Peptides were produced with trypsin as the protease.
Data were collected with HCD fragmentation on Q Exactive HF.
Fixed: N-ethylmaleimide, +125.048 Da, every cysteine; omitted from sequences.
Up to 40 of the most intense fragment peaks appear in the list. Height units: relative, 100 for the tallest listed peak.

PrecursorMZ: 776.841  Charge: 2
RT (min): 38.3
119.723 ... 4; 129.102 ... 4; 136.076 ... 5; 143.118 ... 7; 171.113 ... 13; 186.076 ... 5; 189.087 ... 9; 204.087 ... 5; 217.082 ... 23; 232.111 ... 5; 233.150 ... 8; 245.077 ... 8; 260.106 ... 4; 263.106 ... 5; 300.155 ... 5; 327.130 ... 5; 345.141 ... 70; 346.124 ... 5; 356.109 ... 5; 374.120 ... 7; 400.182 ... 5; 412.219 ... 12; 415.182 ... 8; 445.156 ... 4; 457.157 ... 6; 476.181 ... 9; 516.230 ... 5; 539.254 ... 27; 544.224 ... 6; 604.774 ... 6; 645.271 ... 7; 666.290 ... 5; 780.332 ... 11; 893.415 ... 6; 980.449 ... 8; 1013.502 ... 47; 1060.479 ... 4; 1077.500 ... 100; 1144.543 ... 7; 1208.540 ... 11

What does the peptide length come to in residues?
13 residues in total.

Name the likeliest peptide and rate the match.
SEQMPSLNSM(ox)EQR
Reliability: 99%
Other possibilities: none

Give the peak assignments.
y(9) 1077.500
b(3) 345.141
y(9)-CH4SO 1013.502
y(9)^2 539.254
b(2) 217.082
int. PSLN 412.219
y(6) 780.332
y(10) 1208.540
a(2) 189.087
b(4) 476.181
y(8) 980.449
y(10)-CH4SO 1144.543
y(10)^2 604.774
y(7) 893.415
b(3)-H2O 327.130
int. QM-CO 232.111
y(5) 666.290
int. QM 260.106
y(9)-NH3 1060.479

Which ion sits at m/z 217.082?
m/z 217.082 = b(2); the first 2 residues (SE), charge 1+.

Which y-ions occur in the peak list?
y5, y6, y7, y8, y9 and y10.

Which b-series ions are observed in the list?
b2, b3 and b4.